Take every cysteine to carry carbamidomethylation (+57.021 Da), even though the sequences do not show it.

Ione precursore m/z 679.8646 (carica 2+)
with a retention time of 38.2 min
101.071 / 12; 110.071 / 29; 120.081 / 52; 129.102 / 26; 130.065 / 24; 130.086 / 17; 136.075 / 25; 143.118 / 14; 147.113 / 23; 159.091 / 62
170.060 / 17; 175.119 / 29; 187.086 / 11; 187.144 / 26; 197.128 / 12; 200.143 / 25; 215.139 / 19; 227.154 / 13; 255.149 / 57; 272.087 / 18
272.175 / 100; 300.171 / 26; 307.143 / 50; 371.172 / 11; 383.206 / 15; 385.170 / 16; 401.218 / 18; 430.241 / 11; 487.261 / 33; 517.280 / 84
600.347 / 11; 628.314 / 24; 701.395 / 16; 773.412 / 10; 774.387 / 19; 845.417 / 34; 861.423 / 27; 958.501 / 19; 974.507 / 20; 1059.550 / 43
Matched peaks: 101.071: immonium Q, 129.102: y1-H2O, 130.086: y1-NH3, 147.113: y1, 159.091: immonium W, 187.144: internal LT-CO, 197.128: internal LT-H2O, 215.139: internal LT, 272.175: a2, 300.171: b2, 307.143: y2, 371.172: internal PIC, 383.206: b3-H2O, 401.218: b3, 517.280: y4, 628.314: y5-NH3, 774.387: y6, 845.417: y7, 958.501: y8, 1059.550: y9
Putative peptide: WLTLAEQPICK
Conf.: probable
Calculated mass: 1357.7064 Da

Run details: Sample source (organism): Homo sapiens. Conditions of this sample: run type: fraction series; strain: MHCC97H; material: cells; health: hepatocellular carcinoma; method: Q Exactive, data-dependent LC-MS/MS. The data were collected using HCD fragmentation.